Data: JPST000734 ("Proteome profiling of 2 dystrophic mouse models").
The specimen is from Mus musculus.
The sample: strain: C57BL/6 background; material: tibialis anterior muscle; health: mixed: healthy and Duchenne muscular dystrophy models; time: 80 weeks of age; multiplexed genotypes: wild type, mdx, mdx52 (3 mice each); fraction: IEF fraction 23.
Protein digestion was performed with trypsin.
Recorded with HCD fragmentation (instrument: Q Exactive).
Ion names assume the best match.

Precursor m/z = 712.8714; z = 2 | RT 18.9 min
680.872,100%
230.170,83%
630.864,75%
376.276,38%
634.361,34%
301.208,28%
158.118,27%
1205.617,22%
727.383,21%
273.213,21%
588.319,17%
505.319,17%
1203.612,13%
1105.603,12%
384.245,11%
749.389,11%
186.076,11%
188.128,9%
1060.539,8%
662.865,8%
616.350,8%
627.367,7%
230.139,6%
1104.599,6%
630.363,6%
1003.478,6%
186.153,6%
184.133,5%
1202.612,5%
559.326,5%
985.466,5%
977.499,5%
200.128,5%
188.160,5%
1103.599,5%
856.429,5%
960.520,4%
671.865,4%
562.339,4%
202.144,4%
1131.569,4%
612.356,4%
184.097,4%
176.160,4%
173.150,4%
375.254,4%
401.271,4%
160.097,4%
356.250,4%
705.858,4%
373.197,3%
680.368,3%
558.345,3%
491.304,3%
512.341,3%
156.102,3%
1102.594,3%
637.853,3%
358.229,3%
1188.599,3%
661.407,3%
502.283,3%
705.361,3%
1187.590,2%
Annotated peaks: 230.170 is tag ion; 273.213 is a1+; 301.208 is b1+; 376.276 is y1+; 384.245 is b2-CH4SO+; 505.319 is y2+; 612.356 is b3-CH4SO+; 616.350 is y3-H2O+; 634.361 is y3+; 680.872 is parent-CH4SO++; 727.383 is b4-CH4SO+; 749.389 is y4+; 856.429 is b5-CH4SO+; 977.499 is y5+; 985.466 is b6-CH4SO+; 1060.539 is y6-CH4SO+
Ranked matches:
  (tmt)-AM(ox)K(succ)DEEK(tmt)	good
Calculated monoisotopic mass: 1423.7270 Da
Error: +0.8 ppm
Backbone bonds with an ion: 6 of 6
Neutral mass: 1423.728 Da
Residues the ladder does not order: none